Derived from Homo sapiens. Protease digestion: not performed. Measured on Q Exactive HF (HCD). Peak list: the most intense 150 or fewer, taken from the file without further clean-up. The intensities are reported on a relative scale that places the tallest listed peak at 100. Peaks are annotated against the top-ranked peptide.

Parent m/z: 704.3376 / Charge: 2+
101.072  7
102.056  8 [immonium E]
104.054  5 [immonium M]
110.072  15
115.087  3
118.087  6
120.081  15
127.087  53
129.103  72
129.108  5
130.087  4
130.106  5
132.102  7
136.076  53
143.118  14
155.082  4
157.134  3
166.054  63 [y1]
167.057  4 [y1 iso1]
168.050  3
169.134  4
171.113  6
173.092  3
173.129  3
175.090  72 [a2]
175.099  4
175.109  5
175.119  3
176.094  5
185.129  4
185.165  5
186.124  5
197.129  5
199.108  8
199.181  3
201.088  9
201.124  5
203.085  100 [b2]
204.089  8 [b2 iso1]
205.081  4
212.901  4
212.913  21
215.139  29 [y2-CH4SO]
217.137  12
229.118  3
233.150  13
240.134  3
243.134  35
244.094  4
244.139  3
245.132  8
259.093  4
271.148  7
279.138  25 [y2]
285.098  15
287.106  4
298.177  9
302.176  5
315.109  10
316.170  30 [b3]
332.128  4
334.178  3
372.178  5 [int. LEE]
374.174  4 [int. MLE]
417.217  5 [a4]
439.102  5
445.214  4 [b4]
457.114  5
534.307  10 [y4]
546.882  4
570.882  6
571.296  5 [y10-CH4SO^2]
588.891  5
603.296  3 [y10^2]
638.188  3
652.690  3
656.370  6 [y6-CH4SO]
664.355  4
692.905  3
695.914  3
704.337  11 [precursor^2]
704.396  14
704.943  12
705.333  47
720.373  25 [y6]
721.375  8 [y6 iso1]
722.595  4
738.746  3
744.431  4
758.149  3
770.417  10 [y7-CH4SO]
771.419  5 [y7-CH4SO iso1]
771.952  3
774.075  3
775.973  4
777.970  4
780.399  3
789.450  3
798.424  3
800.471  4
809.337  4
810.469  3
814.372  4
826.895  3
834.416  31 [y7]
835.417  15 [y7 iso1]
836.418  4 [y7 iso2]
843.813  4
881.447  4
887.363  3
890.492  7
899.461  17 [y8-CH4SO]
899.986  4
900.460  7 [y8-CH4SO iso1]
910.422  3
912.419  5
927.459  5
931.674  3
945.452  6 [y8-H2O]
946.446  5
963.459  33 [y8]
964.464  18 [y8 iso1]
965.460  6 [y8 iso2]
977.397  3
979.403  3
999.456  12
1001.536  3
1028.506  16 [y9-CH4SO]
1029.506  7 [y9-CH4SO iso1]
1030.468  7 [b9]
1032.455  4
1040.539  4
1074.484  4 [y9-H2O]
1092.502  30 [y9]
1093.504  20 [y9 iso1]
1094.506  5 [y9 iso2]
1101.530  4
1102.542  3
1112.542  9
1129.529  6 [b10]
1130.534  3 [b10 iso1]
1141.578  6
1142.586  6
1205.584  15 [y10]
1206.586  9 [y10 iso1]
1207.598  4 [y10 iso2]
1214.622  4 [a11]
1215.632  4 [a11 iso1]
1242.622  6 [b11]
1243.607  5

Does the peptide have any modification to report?
Yes, the peptide carries oxidation on M12.

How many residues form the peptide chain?
It has 12 residues.

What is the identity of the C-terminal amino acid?
Methionine, symbol M.

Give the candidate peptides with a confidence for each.
1. AMLEENGERVLM(+15.99) (confidence 99%)

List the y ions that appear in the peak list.
y1, y2, y4, y6, y7, y8, y9 and y10.